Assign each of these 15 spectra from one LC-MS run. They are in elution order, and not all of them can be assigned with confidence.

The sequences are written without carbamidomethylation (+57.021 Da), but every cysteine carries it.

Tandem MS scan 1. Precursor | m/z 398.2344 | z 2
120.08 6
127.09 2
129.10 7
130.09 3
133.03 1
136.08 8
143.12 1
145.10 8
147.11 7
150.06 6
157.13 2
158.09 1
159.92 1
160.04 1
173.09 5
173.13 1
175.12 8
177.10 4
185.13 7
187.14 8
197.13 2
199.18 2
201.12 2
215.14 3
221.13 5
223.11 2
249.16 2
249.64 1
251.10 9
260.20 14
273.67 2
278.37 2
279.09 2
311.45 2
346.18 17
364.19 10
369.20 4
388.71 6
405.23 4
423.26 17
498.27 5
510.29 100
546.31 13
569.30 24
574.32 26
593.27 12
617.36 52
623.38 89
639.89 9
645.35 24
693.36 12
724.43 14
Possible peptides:
- ATISYLK (confidence 98%)
Marked peaks:
  510.29 y4
  623.38 y5
  346.18 internal ISY-18
  423.26 y3
  260.20 y2
  724.43 y6
  364.19 internal ISY
  251.10 internal SY
  136.08 Imm-Y
  187.14 internal TI-28
  145.10 a2
  147.11 y1
  129.10 y1-18
  173.09 b2
  215.14 internal TI
  130.09 y1-17
  223.11 internal SY-28
  197.13 internal TI-18
  201.12 internal IS
  173.13 internal IS-28

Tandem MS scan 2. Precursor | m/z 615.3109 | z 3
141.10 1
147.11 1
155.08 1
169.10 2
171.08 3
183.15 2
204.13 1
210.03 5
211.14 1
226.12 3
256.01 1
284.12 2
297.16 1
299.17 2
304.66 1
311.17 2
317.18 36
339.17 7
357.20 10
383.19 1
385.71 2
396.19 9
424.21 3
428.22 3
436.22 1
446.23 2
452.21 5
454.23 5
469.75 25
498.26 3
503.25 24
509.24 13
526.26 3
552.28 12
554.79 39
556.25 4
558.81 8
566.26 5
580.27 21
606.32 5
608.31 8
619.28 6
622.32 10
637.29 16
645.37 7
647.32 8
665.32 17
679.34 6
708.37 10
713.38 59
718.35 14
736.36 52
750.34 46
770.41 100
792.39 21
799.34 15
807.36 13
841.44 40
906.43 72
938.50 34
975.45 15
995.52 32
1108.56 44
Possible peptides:
- VGP(+15.99)P(+15.99)GPAGAP(+15.99)GPAGPLGEP(+15.99)GK (confidence 55%)
- VGPP(+15.99)GP(+15.99)AGAP(+15.99)GPAGPLGEP(+15.99)GK (confidence 15%)
Marked peaks, taking the likeliest candidate:
  770.41 y8
  906.43 b11
  713.38 y7
  736.36 b9
  1108.56 y12
  841.44 y9
  554.79 y12^2
  317.18 y3
  938.50 y10
  995.52 y11
  469.75 y10^2
  503.25 y5
  665.32 b8
  718.35 b9-18
  509.24 internal P(+15.99)P(+15.99)GPAG
  357.20 y7^2
  708.37 a9
  396.19 internal P(+15.99)GPAG
  647.32 b8-18
  608.31 b7
  339.17 internal P(+15.99)GPA
  452.21 internal P(+15.99)P(+15.99)GPA
  498.26 y11^2
  171.08 internal GP(+15.99)
  428.22 y4-18
  226.12 internal GPA
  385.71 y8^2
  299.17 y3-18
  169.10 internal PA
  446.23 y4
  284.12 internal GP(+15.99)P(+15.99)
  183.15 internal PL-28
  147.11 y1
  211.14 internal PL
  204.13 y2
  297.16 internal PAGA
  141.10 internal PA-28
  383.19 b4
  155.08 internal GP

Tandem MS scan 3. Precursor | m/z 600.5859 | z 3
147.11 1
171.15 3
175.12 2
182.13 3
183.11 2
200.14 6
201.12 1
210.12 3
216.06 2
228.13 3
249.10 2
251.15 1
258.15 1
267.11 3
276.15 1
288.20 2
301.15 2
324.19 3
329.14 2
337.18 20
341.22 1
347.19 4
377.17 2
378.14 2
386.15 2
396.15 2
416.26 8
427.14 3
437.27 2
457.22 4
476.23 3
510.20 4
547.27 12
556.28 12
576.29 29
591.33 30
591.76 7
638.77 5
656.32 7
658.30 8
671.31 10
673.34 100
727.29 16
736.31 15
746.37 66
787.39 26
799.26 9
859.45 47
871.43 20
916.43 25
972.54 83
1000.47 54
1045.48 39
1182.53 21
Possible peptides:
- (+43.01)-GDLCEHEENPCQLR (confidence 85%)
Marked peaks:
  673.34 y5
  1045.48 y8
  576.29 y4
  787.39 y6
  916.43 y7
  1182.53 y9
  337.18 y5^2
  727.29 y11-18^2
  736.31 y11^2
  416.26 y3
  656.32 y5-17
  591.76 y9^2
  510.20 internal HEEN
  267.11 internal EH
  427.14 internal CEH
  378.14 b6^2
  329.14 b3
  249.10 internal EH-18
  301.15 a3
  175.12 y1
  386.15 internal PCQ
  396.15 internal EHE
  216.06 b2
  288.20 y2

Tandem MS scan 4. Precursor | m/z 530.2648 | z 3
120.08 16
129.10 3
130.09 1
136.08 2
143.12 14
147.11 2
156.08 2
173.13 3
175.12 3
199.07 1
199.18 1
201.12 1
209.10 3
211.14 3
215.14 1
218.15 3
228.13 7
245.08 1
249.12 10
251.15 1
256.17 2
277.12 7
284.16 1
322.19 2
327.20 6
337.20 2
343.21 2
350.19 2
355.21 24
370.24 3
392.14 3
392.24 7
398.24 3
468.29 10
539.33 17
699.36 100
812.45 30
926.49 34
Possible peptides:
- GLFEDTNLCAIHAK (confidence 99%)
Marked peaks:
  699.36 y6
  926.49 y8
  812.45 y7
  355.21 y3
  539.33 y5
  120.08 Imm-F
  143.12 a2
  249.12 internal FE-28
  468.29 y4
  277.12 internal FE
  228.13 internal NL
  209.10 internal HA
  218.15 y2
  392.14 internal FED
  129.10 y1-18
  350.19 y6^2
  322.19 internal AIH
  147.11 y1
  337.20 y3-18
  245.08 internal ED
  201.12 y2-17
  130.09 y1-17
  251.15 internal IH

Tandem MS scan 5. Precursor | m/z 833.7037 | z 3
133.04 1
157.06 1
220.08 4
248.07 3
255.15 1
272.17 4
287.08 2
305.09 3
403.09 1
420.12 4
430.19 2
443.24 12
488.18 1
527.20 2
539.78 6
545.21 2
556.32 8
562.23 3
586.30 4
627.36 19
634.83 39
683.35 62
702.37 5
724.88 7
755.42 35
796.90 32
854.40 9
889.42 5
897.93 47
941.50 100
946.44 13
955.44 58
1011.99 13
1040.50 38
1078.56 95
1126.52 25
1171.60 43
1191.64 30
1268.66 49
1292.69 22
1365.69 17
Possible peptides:
- CSGDGLDSDGN(+0.98)QTLHWQAIGNPR (confidence 55%)
- CSGDGLDSDGNQ(+0.98)TLHWQAIGNPR (confidence 40%)
Marked peaks, taking the likeliest candidate:
  941.50 y8
  1078.56 y9
  955.44 y17^2
  897.93 y16^2
  1040.50 y19^2
  755.42 y7
  796.90 y14^2
  1191.64 y10
  1126.52 y21^2
  1292.69 y11
  627.36 y6
  946.44 y17-18^2
  1011.99 y18^2
  443.24 y4
  556.32 y5
  539.78 y9^2
  889.42 y16-17^2
  702.37 y12-17^2
  420.12 b4
  272.17 y2
  220.08 a2
  248.07 b2
  305.09 b3
  287.08 b3-18
  255.15 y2-17
  133.04 a1

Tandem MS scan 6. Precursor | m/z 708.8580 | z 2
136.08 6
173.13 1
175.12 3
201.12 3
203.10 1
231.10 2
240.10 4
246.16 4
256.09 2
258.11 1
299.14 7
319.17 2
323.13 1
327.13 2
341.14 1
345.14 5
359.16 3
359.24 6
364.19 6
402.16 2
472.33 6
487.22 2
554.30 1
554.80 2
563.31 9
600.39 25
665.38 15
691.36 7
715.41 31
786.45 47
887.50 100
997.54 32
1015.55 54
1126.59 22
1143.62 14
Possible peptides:
- (+43.01)-TEQQTADQLLAR (confidence 85%)
Marked peaks:
  887.50 y8
  1015.55 y9
  786.45 y7
  997.54 y9-18
  715.41 y6
  600.39 y5
  1126.59 y10-17
  1143.62 y10
  563.31 y10-18^2
  359.24 y3
  472.33 y4
  246.16 y2
  240.10 internal EQ-18
  175.12 y1
  256.09 b2-18
  487.22 internal EQQT
  402.16 b3
  258.11 internal EQ

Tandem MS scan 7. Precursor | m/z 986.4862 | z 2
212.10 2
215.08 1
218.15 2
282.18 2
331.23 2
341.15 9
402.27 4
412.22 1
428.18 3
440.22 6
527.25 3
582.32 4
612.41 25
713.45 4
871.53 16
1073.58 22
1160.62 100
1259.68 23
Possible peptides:
- (+43.01)-NGASPNEVSSDGTTPLAIAK (confidence 85%)
Marked peaks:
  1160.62 y12
  612.41 y6
  1259.68 y13
  1073.58 y11
  871.53 y9
  341.15 internal PNE
  440.22 internal PNEV
  402.27 y4
  713.45 y7
  527.25 internal PNEVS
  428.18 internal SPNE
  331.23 y3
  218.15 y2
  212.10 internal PN
  282.18 internal PLA
  215.08 b2

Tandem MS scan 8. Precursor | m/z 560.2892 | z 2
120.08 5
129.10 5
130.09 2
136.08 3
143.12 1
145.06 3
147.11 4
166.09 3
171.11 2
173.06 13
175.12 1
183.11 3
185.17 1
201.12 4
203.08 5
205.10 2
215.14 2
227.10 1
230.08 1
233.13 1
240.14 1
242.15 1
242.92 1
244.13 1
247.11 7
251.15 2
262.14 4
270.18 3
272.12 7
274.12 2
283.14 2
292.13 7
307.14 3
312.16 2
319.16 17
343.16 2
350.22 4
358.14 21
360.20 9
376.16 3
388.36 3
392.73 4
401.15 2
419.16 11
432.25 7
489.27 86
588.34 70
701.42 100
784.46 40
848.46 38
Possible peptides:
- (+43.01)-EVM(+15.99)LVGIGDK (confidence 90%)
Marked peaks:
  701.42 y7
  489.27 y5
  588.34 y6
  784.46 y8-64
  848.46 y8
  319.16 y3
  173.06 b1
  419.16 b3
  360.20 internal VM(+15.99)L
  272.12 b2
  247.11 internal VM(+15.99)
  432.25 y4
  129.10 y1-18
  147.11 y1
  262.14 y2
  270.18 internal LVG
  145.06 a1
  401.15 b3-18
  130.09 y1-17
  171.11 internal GI
  343.16 internal GIGD
  143.12 internal GI-28
  244.13 a2

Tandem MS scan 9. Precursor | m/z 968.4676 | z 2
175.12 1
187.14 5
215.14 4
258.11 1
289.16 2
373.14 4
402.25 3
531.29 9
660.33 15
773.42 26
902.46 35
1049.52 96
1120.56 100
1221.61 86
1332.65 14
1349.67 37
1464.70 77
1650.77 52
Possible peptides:
- TLAGEN(+0.98)QTAFEIEELNR (confidence 90%)
Marked peaks:
  1120.56 y9
  1049.52 y8
  1221.61 y10
  1464.70 y12
  1650.77 y14
  1349.67 y11
  902.46 y7
  773.42 y6
  660.33 y5
  1332.65 y11-17
  531.29 y4
  187.14 a2
  373.14 internal EN(+0.98)Q
  215.14 b2
  402.25 y3
  289.16 y2
  175.12 y1
  258.11 internal AGE

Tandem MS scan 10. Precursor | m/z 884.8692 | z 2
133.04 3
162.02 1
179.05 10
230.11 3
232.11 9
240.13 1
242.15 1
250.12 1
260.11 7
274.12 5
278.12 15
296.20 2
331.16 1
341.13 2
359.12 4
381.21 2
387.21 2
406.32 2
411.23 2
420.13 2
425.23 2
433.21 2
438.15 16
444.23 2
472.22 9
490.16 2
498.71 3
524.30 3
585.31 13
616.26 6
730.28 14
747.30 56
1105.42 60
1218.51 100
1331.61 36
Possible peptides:
- KENDEMPTCLLCVC (confidence 99%)
Marked peaks:
  1218.51 b10
  1105.42 b9
  747.30 b6
  1331.61 b11
  438.15 y3
  278.12 y2
  730.28 b6-17
  585.31 internal PTCLL
  179.05 y1
  472.22 internal PTCL
  260.11 y2-18
  616.26 b5
  274.12 internal CL
  133.04 Imm-C(cam)
  420.13 y3-18
  490.16 internal NDEM
  387.21 internal CLL
  240.13 b2-18

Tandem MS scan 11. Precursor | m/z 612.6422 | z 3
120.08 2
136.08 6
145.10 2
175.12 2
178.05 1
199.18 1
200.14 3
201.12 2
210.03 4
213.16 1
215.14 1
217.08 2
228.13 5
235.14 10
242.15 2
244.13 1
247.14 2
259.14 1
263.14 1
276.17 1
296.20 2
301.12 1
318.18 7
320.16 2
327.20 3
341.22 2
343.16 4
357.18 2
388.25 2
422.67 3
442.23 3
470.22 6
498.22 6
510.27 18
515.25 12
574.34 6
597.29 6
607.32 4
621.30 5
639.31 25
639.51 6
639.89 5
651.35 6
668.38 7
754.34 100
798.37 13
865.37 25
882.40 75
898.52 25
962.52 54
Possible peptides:
- TADNLVLNLQDESFTR (confidence 90%)
Marked peaks:
  754.34 y6
  882.40 y7
  639.31 y5
  865.37 y7-17
  510.27 y4
  515.25 b5
  498.22 b5-17
  597.29 b6-17
  621.30 y5-18
  228.13 internal NL
  343.16 internal DNL
  327.20 internal NLV
  200.14 internal NL-28
  442.23 internal DNLV
  145.10 a2
  175.12 y1
  320.16 y5^2
  217.08 internal ES
  120.08 Imm-F
  242.15 internal LQ
  357.18 internal LQD
  276.17 y2
  259.14 y2-17
  213.16 internal LV

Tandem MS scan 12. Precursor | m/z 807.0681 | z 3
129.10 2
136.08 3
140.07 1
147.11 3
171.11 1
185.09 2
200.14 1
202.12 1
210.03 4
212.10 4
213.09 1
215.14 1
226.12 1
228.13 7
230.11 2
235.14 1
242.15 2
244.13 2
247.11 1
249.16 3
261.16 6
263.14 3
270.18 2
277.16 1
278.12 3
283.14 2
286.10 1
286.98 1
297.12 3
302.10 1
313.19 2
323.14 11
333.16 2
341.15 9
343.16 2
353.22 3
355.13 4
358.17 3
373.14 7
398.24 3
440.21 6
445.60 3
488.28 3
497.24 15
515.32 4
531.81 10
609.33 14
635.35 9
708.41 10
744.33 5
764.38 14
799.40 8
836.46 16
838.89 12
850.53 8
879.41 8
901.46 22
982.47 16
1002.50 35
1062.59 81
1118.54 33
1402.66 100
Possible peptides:
- QTQVGIVQYGEN(+0.98)VTHEFNLNK (confidence 85%)
Marked peaks:
  1402.66 y12
  1002.50 y8
  901.46 y7
  836.46 b8-18
  497.24 b5-17
  609.33 b6-18
  764.38 y6
  838.89 y14-17^2
  708.41 b7-18
  341.15 b3-17
  635.35 y5
  228.13 internal QV
  440.21 b4-17
  261.16 y2
  212.10 b2-18
  136.08 Imm-Y
  358.17 b3
  488.28 y4
  398.24 internal QVGI
  147.11 y1
  129.10 y1-18
  230.11 b2
  270.18 internal VGI
  244.13 y2-17
  302.10 internal GEN(+0.98)
  171.11 internal GI
  213.09 b2-17
  202.12 a2
  200.14 internal QV-28

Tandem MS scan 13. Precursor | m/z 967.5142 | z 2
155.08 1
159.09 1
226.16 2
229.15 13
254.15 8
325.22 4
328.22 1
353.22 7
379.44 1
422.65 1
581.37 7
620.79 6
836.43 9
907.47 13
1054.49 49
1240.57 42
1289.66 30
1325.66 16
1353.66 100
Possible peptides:
- ALEQGHTVAM(+15.99)WIPGVVPL (confidence 80%)
- ALEQGHTVAMW(+15.99)IPGVVPL (confidence 10%)
Marked peaks, taking the likeliest candidate:
  1353.66 b12
  1054.49 b10
  1240.57 b11
  1289.66 b12-64
  1325.66 a12
  229.15 y2
  907.47 b9
  836.43 b8
  254.15 internal PGV
  353.22 internal PGVV
  581.37 y6
  620.79 b11^2
  155.08 internal PG
  328.22 y3
  159.09 Imm-W

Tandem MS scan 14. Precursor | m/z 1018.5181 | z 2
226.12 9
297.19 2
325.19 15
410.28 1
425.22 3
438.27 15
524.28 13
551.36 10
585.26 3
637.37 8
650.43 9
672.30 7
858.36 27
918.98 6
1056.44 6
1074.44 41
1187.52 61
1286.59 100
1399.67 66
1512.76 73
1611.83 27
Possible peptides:
- (+43.01)-GVPQVLIVITDGESHDADK (confidence 50%)
Marked peaks:
  1286.59 y12
  1512.76 y14
  1399.67 y13
  1187.52 y11
  1074.44 y10
  858.36 y8
  1611.83 y15
  325.19 internal VPQ
  438.27 internal PQVL
  524.28 b5
  551.36 internal PQVLI
  650.43 internal PQVLIV
  226.12 internal PQ
  637.37 b6
  672.30 y6
  918.98 y17^2
  585.26 y5
  425.22 b4

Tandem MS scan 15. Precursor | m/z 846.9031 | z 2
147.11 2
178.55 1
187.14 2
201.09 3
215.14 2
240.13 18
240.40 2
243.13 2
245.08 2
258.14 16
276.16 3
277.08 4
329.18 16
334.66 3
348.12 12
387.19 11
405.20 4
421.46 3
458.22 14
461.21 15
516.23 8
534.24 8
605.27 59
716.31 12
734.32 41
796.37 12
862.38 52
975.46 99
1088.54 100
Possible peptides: none found

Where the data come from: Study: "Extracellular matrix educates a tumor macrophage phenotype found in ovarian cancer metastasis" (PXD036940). Sample: Homo sapiens. The study asks whether the tumor extracellular matrix directly educates tumor-associated macrophage phenotypes in ovarian cancer omental metastasis. Patient metastatic tissues were decellularized, and their ECM composition was profiled by ECM-focused proteomics; these profiles were grouped into ECM composition groups and related to disease score and immune cell counts. Monocytes were then cultured on the decellularized tissues. Sample conditions: clinical group: ovarian cancer metastasis; extract: ECM enrichment, urea solubilization, trypsin digest. Digestion enzyme: trypsin. Note that the instrument was Q Exactive.